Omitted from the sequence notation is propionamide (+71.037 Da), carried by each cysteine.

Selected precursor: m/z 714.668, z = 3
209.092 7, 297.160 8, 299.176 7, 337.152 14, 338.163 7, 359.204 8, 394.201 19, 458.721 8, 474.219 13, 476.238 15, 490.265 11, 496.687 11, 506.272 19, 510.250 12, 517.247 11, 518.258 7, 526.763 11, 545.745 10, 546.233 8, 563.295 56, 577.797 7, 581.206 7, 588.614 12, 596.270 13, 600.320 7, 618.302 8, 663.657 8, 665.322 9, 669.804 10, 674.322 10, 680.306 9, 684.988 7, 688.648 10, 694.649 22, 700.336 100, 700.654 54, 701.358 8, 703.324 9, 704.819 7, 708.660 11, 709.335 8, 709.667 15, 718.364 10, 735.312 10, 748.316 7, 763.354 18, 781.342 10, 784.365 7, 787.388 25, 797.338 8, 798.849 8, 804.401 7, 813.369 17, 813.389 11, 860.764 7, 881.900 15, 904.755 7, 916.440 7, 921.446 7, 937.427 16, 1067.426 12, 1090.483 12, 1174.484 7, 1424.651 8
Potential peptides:
1. AT(-h2o)PQHTVSFTCESHGFSPR (prob. 85%)
Modified residues: dehydration on T2; Chemical formula: C93H136N28O29S; Backbone bonds with an ion: 11 of 18; Residues the ladder does not order: A1-Q4, V7-S8, S13-H14, S17-R19
Ions assigned: 359.204 = y3, 394.201 = y7(2+), 458.721 = y8(2+), 476.238 = b9(2+), 506.272 = y4, 517.247 = b5, 518.258 = b10-NH3(2+), 526.763 = b10(2+), 545.745 = y9(2+), 563.295 = y5, 596.270 = y10(2+), 618.302 = b6, 669.804 = y11(2+), 700.336 = b7-NH3, 708.660 = parent-H2O(3+), 781.342 = b14-H2O(2+), 787.388 = y7, 804.401 = b8, 813.369 = y14(2+), 881.900 = y15(2+), 916.440 = y8, 937.427 = y16-NH3(2+), 1090.483 = y9, 1174.484 = y10-NH3, 1424.651 = b13-H2O

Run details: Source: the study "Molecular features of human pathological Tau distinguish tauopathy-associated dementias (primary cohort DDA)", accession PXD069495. Taxon: Homo sapiens. Recorded for this sample: material: cerebral cortex; clinical group: chronic traumatic encephalopathy; extract: sarkosyl-insoluble fraction. Peptides were generated by digestion with trypsin. MS used: timsTOF Pro.